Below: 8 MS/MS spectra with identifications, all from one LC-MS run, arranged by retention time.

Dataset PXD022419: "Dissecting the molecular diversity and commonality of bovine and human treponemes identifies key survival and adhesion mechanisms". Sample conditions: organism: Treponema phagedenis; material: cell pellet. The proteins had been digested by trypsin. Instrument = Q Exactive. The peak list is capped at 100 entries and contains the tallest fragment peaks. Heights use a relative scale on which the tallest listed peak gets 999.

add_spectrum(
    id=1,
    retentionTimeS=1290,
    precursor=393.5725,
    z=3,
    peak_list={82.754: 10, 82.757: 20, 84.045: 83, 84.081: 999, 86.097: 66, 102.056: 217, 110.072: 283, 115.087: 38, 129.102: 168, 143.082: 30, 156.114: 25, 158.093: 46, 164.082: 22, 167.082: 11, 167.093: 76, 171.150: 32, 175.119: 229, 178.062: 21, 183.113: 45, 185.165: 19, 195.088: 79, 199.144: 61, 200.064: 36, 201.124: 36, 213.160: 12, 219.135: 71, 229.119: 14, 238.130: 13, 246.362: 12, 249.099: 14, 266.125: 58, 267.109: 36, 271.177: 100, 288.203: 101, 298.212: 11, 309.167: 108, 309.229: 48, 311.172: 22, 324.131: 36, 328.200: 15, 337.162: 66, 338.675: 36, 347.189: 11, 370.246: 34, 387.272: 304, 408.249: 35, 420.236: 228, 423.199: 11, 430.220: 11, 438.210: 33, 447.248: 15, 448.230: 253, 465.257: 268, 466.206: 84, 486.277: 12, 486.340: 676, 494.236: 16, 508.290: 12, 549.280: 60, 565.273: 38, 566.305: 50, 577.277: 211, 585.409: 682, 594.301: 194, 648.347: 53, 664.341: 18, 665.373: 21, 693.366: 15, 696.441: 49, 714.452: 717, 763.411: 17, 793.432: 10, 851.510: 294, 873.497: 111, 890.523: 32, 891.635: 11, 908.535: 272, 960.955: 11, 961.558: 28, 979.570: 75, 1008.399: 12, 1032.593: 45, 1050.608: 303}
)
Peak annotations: 175.12 is y1, 288.20 is y2, 387.27 is y3, 486.34 is y4, 585.41 is y5, 714.45 is y6, 851.51 is y7, 908.54 is y8, 979.57 is y9, 1050.61 is y10, 271.18 is b3, 328.20 is b4, 465.26 is b5, 594.30 is b6, 693.37 is b7, 347.19 is b7^2, 158.09 is y1-17, 370.25 is y3-17, 696.44 is y6-18, 890.52 is y8-18, 961.56 is y9-18, 1032.59 is y10-18, 183.11 is b2-17, 311.17 is b4-17, 447.25 is b5-18, 448.23 is b5-17, 577.28 is b6-17, 338.68 is b7-17^2, 873.50 is b9-18, 566.31 is a6, 665.37 is a7, 115.09 is int. AA-28, 143.08 is int. AA, 167.09 is int. GH-28, 171.15 is int. VV-28, 185.17 is int. VL-28, 195.09 is int. GH, 199.14 is int. VV, 201.12 is int. EV-28, 213.16 is int. VL, 229.12 is int. EV, 249.10 is int. HE-18, 266.13 is int. AGH, 267.11 is int. HE, 298.21 is int. VVV, 324.13 is int. GHE, 337.16 is int. AAGH, 423.20 is int. GHEV, 84.05 is imm(E-18), 84.08 is imm(K-17), 86.10 is imm(L/I), 102.06 is imm(E), 110.07 is imm(H)
Interpretation: KAAGHEVVVLR
Estimated probability: 0.99
Could also be: none in contention
Modified residues: none
Precursor error: +2.1 ppm
Explained intensity: 86%
Measured neutral mass: 1177.696 Da

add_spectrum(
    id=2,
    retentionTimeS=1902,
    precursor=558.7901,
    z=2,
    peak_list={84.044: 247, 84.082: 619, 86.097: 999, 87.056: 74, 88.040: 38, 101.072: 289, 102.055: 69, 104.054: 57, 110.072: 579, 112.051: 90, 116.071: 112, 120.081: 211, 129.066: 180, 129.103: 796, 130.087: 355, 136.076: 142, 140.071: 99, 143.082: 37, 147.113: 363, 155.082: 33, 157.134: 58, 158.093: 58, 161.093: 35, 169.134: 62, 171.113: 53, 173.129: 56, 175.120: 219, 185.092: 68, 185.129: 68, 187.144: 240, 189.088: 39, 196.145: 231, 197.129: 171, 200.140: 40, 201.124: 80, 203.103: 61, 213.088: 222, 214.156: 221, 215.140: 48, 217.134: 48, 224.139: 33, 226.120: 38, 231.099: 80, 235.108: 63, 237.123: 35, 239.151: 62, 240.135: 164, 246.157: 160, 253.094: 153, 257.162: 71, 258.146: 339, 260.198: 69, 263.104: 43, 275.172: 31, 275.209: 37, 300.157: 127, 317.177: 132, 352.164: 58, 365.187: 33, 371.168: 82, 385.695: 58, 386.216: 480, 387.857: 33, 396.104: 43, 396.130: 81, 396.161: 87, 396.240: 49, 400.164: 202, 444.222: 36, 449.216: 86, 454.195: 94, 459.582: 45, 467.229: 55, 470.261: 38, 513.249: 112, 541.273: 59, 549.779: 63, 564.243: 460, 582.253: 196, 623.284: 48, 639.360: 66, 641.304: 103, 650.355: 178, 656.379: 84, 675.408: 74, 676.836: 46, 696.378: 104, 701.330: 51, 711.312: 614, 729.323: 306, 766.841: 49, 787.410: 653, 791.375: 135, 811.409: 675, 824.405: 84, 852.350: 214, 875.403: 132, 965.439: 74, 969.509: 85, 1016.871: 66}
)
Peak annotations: 147.11 is y1, 275.17 is y2, 650.36 is y5, 787.41 is y6, 231.10 is b2, 467.23 is b4, 582.25 is b5, 729.32 is b6, 129.10 is y1-18, 130.09 is y1-17, 257.16 is y2-18, 258.15 is y2-17, 385.70 is y6-17^2, 969.51 is y8-18, 213.09 is b2-18, 449.22 is b4-18, 564.24 is b5-18, 711.31 is b6-18, 824.41 is b7-18, 102.06 is a1, 203.10 is a2, 701.33 is a6, 549.78 is prec-18^2, 352.16 is int. VHD, 400.16 is int. HDF, 513.25 is int. HDFI, 84.04 is imm(E-18), 84.08 is imm(K-17), 86.10 is imm(L/I), 88.04 is imm(D), 101.07 is imm(Q), 110.07 is imm(H), 120.08 is imm(F)
Interpretation: ETVHDFIQK
Estimated probability: 0.99
Could also be: none in contention
Modified residues: none
Precursor error: +4.0 ppm
Explained intensity: 56%
Measured neutral mass: 1115.566 Da

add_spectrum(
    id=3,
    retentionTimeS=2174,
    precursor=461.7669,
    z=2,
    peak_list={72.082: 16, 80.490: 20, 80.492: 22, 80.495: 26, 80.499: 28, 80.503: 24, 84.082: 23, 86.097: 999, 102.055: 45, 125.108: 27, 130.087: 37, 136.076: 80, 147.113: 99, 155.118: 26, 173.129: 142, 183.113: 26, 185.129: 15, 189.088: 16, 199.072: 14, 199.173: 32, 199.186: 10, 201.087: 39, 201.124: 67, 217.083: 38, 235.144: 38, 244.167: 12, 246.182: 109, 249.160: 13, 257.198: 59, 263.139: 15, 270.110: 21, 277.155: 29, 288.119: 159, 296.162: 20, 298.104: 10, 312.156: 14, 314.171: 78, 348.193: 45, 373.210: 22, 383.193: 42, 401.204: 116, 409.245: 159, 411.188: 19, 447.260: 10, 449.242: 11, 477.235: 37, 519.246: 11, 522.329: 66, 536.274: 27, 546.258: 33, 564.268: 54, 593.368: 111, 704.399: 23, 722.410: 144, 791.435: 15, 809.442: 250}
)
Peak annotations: 147.11 is y1, 246.18 is y2, 409.25 is y3, 522.33 is y4, 593.37 is y5, 722.41 is y6, 809.44 is y7, 201.12 is b2, 401.20 is b4, 130.09 is y1-17, 704.40 is y6-18, 791.44 is y7-18, 183.11 is b2-18, 312.16 is b3-18, 383.19 is b4-18, 173.13 is a2, 373.21 is a4, 185.13 is int. AL, 189.09 is int. SE-28, 199.07 is int. SE-18, 201.09 is int. EA, 217.08 is int. SE, 235.14 is int. YV-28, 249.16 is int. LY-28, 263.14 is int. YV, 270.11 is int. SEA-18, 277.16 is int. LY, 288.12 is int. SEA, 296.16 is int. EAL-18, 314.17 is int. EAL, 348.19 is int. ALY, 447.26 is int. ALYV, 477.24 is int. EALY, 72.08 is imm(V), 84.08 is imm(K-17), 86.10 is imm(L/I), 102.06 is imm(E), 136.08 is imm(Y)
Interpretation: LSEALYVK
Estimated probability: 0.99
Could also be: none in contention
Modified residues: none
Precursor error: +2.3 ppm
Explained intensity: 88%
Measured neutral mass: 921.519 Da

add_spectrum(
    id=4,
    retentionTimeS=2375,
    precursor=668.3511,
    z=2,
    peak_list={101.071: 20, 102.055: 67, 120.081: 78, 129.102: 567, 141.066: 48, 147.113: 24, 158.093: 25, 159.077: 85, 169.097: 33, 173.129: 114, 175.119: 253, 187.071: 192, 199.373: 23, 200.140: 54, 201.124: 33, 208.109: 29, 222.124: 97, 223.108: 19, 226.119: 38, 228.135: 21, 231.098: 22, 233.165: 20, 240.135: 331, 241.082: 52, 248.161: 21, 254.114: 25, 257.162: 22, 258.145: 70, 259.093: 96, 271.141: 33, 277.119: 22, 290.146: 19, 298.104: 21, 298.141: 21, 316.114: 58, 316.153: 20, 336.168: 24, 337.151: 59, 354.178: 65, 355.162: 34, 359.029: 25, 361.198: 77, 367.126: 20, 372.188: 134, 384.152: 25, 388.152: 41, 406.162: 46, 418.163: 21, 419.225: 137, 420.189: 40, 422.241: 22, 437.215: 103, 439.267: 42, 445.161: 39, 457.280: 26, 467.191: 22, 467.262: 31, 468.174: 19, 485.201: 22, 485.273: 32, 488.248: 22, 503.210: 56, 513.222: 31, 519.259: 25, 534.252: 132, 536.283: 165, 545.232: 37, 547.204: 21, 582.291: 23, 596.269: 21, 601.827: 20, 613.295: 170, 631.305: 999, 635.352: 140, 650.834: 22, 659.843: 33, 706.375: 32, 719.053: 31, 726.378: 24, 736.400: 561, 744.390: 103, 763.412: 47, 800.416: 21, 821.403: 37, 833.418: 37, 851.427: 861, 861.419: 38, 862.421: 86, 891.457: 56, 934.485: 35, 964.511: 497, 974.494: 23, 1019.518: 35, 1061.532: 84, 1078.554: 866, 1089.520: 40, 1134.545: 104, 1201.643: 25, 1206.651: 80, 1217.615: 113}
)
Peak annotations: 175.12 is y1, 290.15 is y2, 437.22 is y3, 536.28 is y4, 635.35 is y5, 736.40 is y6, 851.43 is y7, 964.51 is y8, 1078.55 is y9, 1206.65 is y10, 258.15 is b2, 372.19 is b3, 485.27 is b4, 800.42 is b7, 158.09 is y1-17, 420.19 is y3-17, 519.26 is y4-17, 833.42 is y7-18, 1061.53 is y9-17, 240.14 is b2-18, 354.18 is b3-18, 355.16 is b3-17, 467.26 is b4-18, 582.29 is b5-18, 102.06 is a1, 457.28 is a4, 173.13 is int. TV-28, 200.14 is int. NI-28, 201.12 is int. TV, 228.14 is int. NI, 298.14 is int. DTV-18, 316.15 is int. DTV, 120.08 is imm(F)
Interpretation: EKNIDTVVFDR
Estimated probability: 0.99
Could also be: none in contention
Modified residues: none
Precursor error: +3.5 ppm
Explained intensity: 52%
Measured neutral mass: 1334.688 Da

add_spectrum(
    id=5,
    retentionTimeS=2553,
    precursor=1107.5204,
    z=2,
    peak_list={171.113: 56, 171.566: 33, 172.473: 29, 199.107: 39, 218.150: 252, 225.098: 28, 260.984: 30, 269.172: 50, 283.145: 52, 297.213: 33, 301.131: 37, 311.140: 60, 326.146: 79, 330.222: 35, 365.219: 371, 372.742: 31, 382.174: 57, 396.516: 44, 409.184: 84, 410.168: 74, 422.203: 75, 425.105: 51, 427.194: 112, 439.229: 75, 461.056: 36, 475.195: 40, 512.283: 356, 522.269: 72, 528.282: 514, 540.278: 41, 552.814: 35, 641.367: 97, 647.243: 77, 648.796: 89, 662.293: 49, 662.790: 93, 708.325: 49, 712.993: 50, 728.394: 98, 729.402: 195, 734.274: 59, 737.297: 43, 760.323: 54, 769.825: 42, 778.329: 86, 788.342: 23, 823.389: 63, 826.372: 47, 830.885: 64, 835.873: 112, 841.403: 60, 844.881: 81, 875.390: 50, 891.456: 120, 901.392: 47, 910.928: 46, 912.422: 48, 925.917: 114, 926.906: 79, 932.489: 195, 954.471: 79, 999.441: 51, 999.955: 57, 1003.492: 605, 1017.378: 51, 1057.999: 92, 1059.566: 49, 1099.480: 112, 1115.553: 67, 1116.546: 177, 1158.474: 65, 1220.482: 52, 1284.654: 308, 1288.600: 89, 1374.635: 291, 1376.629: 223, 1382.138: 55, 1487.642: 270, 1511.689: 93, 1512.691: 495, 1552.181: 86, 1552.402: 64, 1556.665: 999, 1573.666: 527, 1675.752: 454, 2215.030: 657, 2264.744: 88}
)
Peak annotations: 218.15 is y2, 365.22 is y3, 528.28 is y4, 641.37 is y5, 728.39 is y6, 891.46 is y7, 1115.55 is y9, 1374.64 is y12, 1511.69 is y13, 199.11 is b2, 427.19 is b5, 540.28 is b6, 1099.48 is b11, 662.29 is b13^2, 1573.67 is b15, 999.96 is y18-17^2, 409.18 is b5-18, 410.17 is b5-17, 522.27 is b6-18, 778.33 is b15-18^2, 171.11 is a2, 512.28 is a6, 326.15 is int. PGGN, 382.17 is int. YFA, 439.23 is int. PGGNI, 475.20 is int. SHYS
Interpretation: TPGGNIYHSGDSHYSIYFAK
Estimated probability: 0.99
Could also be: none in contention
Modified residues: none
Precursor error: +3.8 ppm
Explained intensity: 34%
Measured neutral mass: 2213.026 Da

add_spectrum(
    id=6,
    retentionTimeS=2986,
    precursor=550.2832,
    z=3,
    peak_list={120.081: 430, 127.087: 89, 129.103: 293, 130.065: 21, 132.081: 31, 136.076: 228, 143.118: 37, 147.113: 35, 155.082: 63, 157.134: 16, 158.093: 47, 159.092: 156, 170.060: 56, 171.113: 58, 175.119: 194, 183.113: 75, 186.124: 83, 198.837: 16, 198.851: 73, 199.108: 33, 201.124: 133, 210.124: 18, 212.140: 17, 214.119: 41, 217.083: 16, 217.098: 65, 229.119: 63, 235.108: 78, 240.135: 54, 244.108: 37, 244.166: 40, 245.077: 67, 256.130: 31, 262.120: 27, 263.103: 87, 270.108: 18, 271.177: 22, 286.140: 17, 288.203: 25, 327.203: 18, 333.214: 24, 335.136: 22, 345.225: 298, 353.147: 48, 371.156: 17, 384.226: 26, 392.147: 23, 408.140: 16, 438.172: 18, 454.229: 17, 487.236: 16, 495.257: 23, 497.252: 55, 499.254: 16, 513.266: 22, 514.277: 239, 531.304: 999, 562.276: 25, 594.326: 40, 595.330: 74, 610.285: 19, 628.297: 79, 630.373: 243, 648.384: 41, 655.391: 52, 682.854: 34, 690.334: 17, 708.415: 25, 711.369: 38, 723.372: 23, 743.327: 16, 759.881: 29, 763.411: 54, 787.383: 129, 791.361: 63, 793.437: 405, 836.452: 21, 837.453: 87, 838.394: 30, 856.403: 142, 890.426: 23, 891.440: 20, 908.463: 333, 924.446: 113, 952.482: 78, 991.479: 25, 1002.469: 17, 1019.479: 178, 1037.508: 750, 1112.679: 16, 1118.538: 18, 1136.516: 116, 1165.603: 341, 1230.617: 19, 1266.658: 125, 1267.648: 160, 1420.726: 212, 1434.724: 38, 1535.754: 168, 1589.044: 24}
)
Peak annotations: 175.12 is y1, 288.20 is y2, 345.23 is y3, 531.30 is y4, 630.37 is y5, 793.44 is y6, 908.46 is y7, 1037.51 is y8, 1165.60 is y9, 1266.66 is y10, 1420.73 is y12, 1535.75 is y13, 229.12 is b2, 286.14 is b3, 856.40 is b8, 1019.48 is b9, 1118.54 is b10, 158.09 is y1-17, 271.18 is y2-17, 514.28 is y4-17, 891.44 is y7-17, 594.33 is b6-18, 723.37 is b7-18, 838.39 is b8-18, 201.12 is a2, 991.48 is a9, 127.09 is int. GP-28, 143.12 is int. GL-28, 155.08 is int. GP, 171.11 is int. GL, 199.11 is int. PT, 217.08 is int. ED-28, 244.11 is int. WG, 245.08 is int. ED, 256.13 is int. GPT, 270.11 is int. DGP, 327.20 is int. PTK, 371.16 is int. DGPT, 384.23 is int. GPTK, 408.14 is int. EDY, 136.08 is imm(Y), 159.09 is imm(W)
Interpretation: IDGPTKEDYVWGLR
Estimated probability: 0.99
Could also be: none in contention
Modified residues: none
Precursor error: +1.3 ppm
Explained intensity: 65%
Measured neutral mass: 1647.828 Da

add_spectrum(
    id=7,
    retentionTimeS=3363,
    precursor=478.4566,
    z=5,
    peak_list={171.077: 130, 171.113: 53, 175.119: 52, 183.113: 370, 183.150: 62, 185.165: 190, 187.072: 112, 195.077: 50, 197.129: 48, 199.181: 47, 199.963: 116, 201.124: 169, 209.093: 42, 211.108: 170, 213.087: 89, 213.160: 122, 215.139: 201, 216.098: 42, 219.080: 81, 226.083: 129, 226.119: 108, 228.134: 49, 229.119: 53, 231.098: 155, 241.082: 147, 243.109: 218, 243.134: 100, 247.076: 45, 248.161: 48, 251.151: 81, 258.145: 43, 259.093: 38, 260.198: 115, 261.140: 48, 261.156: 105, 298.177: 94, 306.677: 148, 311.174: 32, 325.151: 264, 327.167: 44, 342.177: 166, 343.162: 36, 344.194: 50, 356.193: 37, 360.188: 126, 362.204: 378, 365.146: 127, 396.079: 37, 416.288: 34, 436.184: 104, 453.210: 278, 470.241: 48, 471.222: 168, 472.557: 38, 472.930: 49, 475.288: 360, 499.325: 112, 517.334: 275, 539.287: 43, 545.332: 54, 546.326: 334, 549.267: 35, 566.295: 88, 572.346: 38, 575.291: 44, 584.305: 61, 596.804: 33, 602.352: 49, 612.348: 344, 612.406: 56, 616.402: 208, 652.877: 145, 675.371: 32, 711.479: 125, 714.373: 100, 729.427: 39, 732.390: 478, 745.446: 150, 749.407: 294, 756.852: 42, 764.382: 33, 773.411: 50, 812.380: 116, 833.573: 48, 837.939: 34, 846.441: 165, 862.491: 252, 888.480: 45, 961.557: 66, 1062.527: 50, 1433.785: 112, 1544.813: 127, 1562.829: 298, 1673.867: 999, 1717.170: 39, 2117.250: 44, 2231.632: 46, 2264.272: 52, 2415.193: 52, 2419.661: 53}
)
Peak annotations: 248.16 is y2, 362.20 is y3, 475.29 is y4, 612.35 is y5, 306.68 is y5^2, 749.41 is y6, 862.49 is y7, 961.56 is y8, 545.33 is y9^2, 602.35 is y10^2, 652.88 is y11^2, 1433.79 is y12, 1562.83 is y13, 846.44 is y14^2, 229.12 is b2, 343.16 is b3, 471.22 is b4, 584.31 is b5, 714.37 is b18^3, 344.19 is y3-18, 1544.81 is y13-18, 773.41 is y13-17^2, 1673.87 is y14-18, 211.11 is b2-18, 325.15 is b3-18, 453.21 is b4-18, 566.30 is b5-18, 201.12 is a2, 185.17 is int. VL-28, 213.09 is int. ET-18, 213.16 is int. VL, 215.14 is int. IE-28, 216.10 is int. TN, 228.13 is int. LN, 231.10 is int. ET, 241.08 is int. EE-18, 243.11 is int. NQ, 243.13 is int. IE, 251.15 is int. LH, 259.09 is int. EE, 342.18 is int. VNQ, 356.19 is int. NQL
Interpretation: EVNQLIEEETNKVLHHLNTK
Estimated probability: 0.99
Could also be: none in contention
Modified residues: none
Precursor error: +0.9 ppm
Explained intensity: 57%
Measured neutral mass: 2387.247 Da
Likely co-fragmented peptide: KIPISFEVTGVLK [z=3] - 260.20 is y2, 416.29 is y4, 517.33 is y5, 616.40 is y6, 745.45 is y7

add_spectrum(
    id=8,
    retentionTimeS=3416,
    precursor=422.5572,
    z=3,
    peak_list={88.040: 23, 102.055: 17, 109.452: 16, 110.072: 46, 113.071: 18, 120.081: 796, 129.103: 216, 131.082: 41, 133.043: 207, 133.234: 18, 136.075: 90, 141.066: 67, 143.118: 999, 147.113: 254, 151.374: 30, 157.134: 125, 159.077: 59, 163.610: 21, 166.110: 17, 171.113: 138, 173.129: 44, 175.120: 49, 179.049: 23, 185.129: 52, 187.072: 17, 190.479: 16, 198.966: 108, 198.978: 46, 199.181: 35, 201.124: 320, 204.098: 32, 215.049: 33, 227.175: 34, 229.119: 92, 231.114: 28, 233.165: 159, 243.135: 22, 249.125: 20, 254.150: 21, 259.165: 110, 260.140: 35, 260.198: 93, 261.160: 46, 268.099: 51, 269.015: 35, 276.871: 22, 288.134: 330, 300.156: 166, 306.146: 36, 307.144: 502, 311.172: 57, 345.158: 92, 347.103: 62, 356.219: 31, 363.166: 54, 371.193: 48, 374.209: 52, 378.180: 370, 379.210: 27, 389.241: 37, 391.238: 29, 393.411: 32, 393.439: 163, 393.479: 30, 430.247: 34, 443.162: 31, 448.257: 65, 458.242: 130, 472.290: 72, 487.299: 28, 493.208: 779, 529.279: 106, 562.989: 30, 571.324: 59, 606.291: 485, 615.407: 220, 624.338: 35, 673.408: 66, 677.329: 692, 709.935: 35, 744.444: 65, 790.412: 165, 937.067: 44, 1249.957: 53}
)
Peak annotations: 147.11 is y1, 307.14 is y2, 378.18 is y3, 493.21 is y4, 606.29 is y5, 677.33 is y6, 790.41 is y7, 171.11 is b2, 129.10 is y1-18, 311.17 is b4-18, 458.24 is b5-18, 571.32 is b6-18, 143.12 is a2, 131.08 is int. GT-28, 141.07 is int. GT-18, 157.13 is int. IA-28, 159.08 is int. GT, 185.13 is int. IA, 187.07 is int. DA, 201.12 is int. LD-28, 229.12 is int. LD, 231.11 is int. TF-18, 233.17 is int. FI-28, 249.13 is int. TF, 261.16 is int. FI, 288.13 is int. GTF-18, 300.16 is int. ALD, 306.15 is int. GTF, 347.10 is int. DAC(+57.02), 371.19 is int. ALDA, 88.04 is imm(D), 120.08 is imm(F), 133.04 is imm(C(cam))
Interpretation: GIGTFIALDAC(+57.02)K
Estimated probability: 0.99
Could also be: none in contention
Modified residues: carbamidomethylation on C11
Precursor error: +1.0 ppm
Explained intensity: 75%
Measured neutral mass: 1264.650 Da